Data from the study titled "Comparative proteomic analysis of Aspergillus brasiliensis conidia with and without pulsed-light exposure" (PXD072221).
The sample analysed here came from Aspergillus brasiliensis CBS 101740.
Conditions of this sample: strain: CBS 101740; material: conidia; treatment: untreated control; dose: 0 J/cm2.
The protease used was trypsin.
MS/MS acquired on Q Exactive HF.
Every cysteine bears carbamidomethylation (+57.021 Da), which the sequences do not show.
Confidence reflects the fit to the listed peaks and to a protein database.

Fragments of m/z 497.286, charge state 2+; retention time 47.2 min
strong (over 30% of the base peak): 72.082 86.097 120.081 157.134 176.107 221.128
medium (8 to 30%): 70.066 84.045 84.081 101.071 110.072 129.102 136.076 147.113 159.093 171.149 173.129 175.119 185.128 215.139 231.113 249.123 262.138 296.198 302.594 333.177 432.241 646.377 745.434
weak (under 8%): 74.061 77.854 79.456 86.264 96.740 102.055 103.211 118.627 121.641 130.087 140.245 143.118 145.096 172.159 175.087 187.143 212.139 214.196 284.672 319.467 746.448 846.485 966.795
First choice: FTVTLVADK (prob. 0.99)
Formula: C46H76N10O14 | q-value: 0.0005 | Protein's organism: Aspergillus brasiliensis | Precursor neutral mass: 992.557 Da | Order not shown by the fragments: T4-L5
Peak labels:
| m/z | ion |
|---|---|
| 72.082 | V immonium |
| 74.061 | T immonium |
| 84.081 | K-NH3 immonium |
| 86.097 | L/I immonium |
| 120.081 | F immonium |
| 129.102 | y1-H2O |
| 130.087 | y1-NH3 |
| 147.113 | y1 |
| 187.143 | internal TL-CO |
| 215.139 | internal TL |
| 221.128 | a2 |
| 231.113 | b2-H2O |
| 249.123 | b2 |
| 262.138 | y2 |
| 333.177 | y3 |
| 432.241 | y4 |
| 646.377 | y6 |
| 745.434 | y7 |
| 846.485 | y8 |